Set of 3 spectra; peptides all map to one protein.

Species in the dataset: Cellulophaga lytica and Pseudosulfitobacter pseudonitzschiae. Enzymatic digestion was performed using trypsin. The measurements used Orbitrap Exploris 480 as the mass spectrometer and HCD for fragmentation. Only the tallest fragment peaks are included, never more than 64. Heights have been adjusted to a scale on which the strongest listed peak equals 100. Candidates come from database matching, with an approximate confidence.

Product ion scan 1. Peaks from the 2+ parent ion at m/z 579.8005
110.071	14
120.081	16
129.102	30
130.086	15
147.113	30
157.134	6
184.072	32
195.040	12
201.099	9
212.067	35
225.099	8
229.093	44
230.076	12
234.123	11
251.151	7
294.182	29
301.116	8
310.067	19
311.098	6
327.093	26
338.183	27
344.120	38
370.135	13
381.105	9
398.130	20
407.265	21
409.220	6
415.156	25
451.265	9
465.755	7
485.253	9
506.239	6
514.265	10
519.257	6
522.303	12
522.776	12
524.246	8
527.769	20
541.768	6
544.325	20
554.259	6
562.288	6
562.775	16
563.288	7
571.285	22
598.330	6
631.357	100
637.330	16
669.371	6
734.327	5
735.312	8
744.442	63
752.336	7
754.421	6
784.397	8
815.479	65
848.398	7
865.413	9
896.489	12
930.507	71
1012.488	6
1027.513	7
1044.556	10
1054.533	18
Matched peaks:
imm. H: 110.071
imm. F: 120.081
y1-H2O: 129.102
y1-NH3: 130.086
y1: 147.113
a2: 201.099
b2-NH3: 212.067
int. SH: 225.099
b2: 229.093
int. ND: 230.076
int. HL: 251.151
y2: 294.182
int. NDA: 301.116
b3-NH3: 327.093
int. ISH: 338.183
b3: 344.120
b4-NH3: 398.130
y3: 407.265
int. AISH: 409.220
b4: 415.156
int. ISHL: 451.265
y8++: 465.755
int. SHLF: 485.253
y9-NH3++: 514.265
y9++: 522.776
y4: 544.325
p-NH3++: 571.285
y5: 631.357
b7-H2O: 734.327
b7-NH3: 735.312
y6: 744.442
b7: 752.336
y7: 815.479
b8-NH3: 848.398
b8: 865.413
y8: 930.507
b9: 1012.488
y9-NH3: 1027.513
y9: 1044.556
Proposed peptides:
* NNDAISHLFK 99%

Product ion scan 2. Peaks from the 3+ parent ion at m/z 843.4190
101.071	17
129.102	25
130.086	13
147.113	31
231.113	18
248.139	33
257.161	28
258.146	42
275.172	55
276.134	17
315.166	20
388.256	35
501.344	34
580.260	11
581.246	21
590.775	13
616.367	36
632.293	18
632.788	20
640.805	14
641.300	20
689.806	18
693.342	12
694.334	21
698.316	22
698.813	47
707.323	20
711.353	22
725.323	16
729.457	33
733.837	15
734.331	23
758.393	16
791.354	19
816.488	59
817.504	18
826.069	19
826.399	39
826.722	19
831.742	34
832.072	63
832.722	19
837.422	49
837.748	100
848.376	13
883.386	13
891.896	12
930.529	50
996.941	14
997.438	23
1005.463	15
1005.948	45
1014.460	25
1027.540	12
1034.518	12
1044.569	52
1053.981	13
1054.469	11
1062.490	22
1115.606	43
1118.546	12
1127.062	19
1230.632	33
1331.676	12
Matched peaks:
a1: 101.071
y1-H2O: 129.102
y1-NH3: 130.086
y1: 147.113
a2: 248.139
y2-H2O: 257.161
y2-NH3: 258.146
y2: 275.172
b2: 276.134
int. NSL: 315.166
y3: 388.256
y4: 501.344
b5-H2O: 580.260
b5-NH3: 581.246
b10-NH3++: 590.775
y5: 616.367
b11-H2O++: 640.805
b11-NH3++: 641.300
b6-H2O: 693.342
b6-NH3: 694.334
b12-H2O++: 698.316
b12-NH3++: 698.813
b12++: 707.323
b6: 711.353
y6: 729.457
b13-H2O++: 733.837
b13-NH3++: 734.331
b14-NH3++: 791.354
y7: 816.488
p-H2O+++: 837.422
p-NH3+++: 837.748
b15-NH3++: 848.376
b16-NH3++: 891.896
y8: 930.529
b18-H2O++: 1005.463
b18-NH3++: 1005.948
b18++: 1014.460
y9-NH3: 1027.540
y18++: 1034.518
y9: 1044.569
b19-NH3++: 1062.490
y10: 1115.606
b20-H2O++: 1118.546
y20++: 1127.062
y11: 1230.632
y12: 1331.676
Proposed peptides:
* QFANHLKDENTDANNSLDLIQK 99%

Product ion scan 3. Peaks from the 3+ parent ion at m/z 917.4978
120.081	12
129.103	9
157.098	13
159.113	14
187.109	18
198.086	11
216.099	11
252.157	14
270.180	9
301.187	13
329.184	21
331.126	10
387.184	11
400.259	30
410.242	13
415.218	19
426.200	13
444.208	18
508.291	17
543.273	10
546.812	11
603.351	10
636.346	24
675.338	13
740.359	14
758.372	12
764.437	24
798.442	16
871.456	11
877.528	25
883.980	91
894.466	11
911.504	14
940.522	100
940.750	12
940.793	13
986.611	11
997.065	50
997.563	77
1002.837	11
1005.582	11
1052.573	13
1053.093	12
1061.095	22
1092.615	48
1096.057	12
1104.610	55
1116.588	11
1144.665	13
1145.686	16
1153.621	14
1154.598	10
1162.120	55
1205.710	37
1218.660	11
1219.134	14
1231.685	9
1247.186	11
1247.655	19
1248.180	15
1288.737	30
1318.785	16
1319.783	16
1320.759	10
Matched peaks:
imm. F: 120.081
a2: 129.103
b2: 157.098
int. SQ-H2O: 198.086
int. SQ: 216.099
int. SQI: 329.184
int. DSQ: 331.126
b5-H2O: 410.242
int. LDSQ: 444.208
y4: 508.291
b6: 543.273
y9++: 546.812
y10++: 603.351
y5: 636.346
b8-H2O: 740.359
b8: 758.372
y6: 764.437
b9: 871.456
y7: 877.528
y15++: 883.980
p-H2O+++: 911.504
y16++: 940.522
y17++: 997.065
y17++ M+1: 997.563
y8: 1005.582
y18-NH3++: 1052.573
y18++: 1061.095
y9: 1092.615
y19++: 1104.610
y20-NH3++: 1153.621
y20++: 1162.120
y10: 1205.710
y21++: 1218.660
y22++: 1247.186
y11: 1318.785
y11 M+1: 1319.783
Proposed peptides:
* VGTGLDSQILGDFEIISQLKQSFVR 99%

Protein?
Glutamyl-tRNA reductase (hemA, F0R9N9, Cellulophaga lytica).

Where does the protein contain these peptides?
NNDAISHLFK (97-106), VGTGLDSQILGDFEIISQLKQSFVR (107-131), QFANHLKDENTDANNSLDLIQK (388-409).

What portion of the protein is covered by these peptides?
Together they cover 57 out of 419 residues (14%).